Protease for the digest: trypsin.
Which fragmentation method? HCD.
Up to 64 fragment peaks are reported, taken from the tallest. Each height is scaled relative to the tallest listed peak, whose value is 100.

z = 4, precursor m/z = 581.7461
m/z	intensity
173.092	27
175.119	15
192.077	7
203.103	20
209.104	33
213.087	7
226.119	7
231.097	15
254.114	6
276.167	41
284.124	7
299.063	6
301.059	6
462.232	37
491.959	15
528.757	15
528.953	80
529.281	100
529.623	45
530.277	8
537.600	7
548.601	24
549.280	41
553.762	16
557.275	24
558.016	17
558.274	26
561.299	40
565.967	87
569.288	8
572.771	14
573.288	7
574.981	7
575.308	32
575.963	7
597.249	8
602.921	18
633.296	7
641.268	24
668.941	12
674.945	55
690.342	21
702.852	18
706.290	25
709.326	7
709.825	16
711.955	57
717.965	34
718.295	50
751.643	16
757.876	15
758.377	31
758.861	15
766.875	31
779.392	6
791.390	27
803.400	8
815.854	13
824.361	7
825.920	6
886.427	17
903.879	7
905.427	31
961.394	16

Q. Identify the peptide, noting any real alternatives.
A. ATETDC[+57.0215]NDKC[+57.0215]SHNTEVGETR (prob. 99%)

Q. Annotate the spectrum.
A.
173.092 b2
175.119 y1
276.167 y2
284.124 b3-H2O
462.232 y4
561.299 y5
602.921 y15+++
641.268 y16+++
674.945 y17+++
690.342 y6
709.326 y12++
717.965 y18+++
718.295 y18+++ iso1
751.643 y19+++
791.390 y7
903.879 y15++
905.427 y8
961.394 y16++

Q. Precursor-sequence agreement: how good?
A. The computed m/z is 581.7433; the error is therefore +4.8 ppm.

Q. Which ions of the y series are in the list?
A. y1, y2, y4, y5, y6, y7, y8, y12, y15, y16, y17, y18 and y19.

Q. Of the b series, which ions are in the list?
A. b2.